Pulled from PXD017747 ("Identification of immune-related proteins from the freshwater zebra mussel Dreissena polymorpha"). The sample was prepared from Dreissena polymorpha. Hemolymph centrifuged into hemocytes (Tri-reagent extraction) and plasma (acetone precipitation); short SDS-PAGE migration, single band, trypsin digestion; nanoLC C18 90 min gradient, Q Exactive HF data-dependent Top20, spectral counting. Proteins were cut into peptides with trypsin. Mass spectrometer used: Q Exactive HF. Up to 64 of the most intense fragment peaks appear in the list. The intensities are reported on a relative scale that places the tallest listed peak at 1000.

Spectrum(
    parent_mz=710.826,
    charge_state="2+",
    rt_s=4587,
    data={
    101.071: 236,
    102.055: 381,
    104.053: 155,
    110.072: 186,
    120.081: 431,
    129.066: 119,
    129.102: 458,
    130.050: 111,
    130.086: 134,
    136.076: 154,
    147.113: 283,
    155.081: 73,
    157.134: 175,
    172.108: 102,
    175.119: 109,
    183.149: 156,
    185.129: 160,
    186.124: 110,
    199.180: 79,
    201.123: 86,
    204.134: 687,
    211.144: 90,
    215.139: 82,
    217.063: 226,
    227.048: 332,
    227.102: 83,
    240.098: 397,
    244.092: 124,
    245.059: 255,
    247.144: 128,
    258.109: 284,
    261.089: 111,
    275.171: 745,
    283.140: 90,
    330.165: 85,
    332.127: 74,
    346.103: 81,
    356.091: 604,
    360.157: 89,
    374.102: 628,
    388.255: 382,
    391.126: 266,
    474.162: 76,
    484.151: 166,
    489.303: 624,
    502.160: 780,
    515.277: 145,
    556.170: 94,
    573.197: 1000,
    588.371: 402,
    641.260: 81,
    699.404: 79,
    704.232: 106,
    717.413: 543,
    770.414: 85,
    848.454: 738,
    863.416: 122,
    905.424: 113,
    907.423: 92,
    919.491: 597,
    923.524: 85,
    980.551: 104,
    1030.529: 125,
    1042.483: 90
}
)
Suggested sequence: C[+39.9949]TEQAMEVTLAGK
P(correct): 75%
Close rivals: another sequence or form, probability 25%
Matched peaks: 573.197 b5, 502.160 b4, 275.171 y3, 848.454 y8, 204.134 y2, 374.102 b3, 489.303 y5, 356.091 b3-H2O, 919.491 y9, 717.413 y7, 129.102 y1-H2O, 588.371 y6, 240.098 int. EQ-H2O, 388.255 y4, 102.055 immonium E, 227.048 b2-H2O, 258.109 int. EQ, 147.113 y1, 245.059 b2, 101.071 immonium Q, 217.063 a2, 157.134 int. LA-CO, 484.151 b4-H2O, 185.129 int. LA, 104.053 immonium M, 515.277 y10-H2O^2+, 130.086 y1-NH3, 1030.529 y10-NH3, 129.066 int. AG, 261.089 int. ME, 186.124 y2-H2O, 704.232 b6, 556.170 b5-NH3, 360.157 int. MEV, 201.123 int. VT, 330.165 int. EVT, 215.139 int. TL, 346.103 a3, 699.404 y7-H2O, 474.162 a4, 332.127 int. AME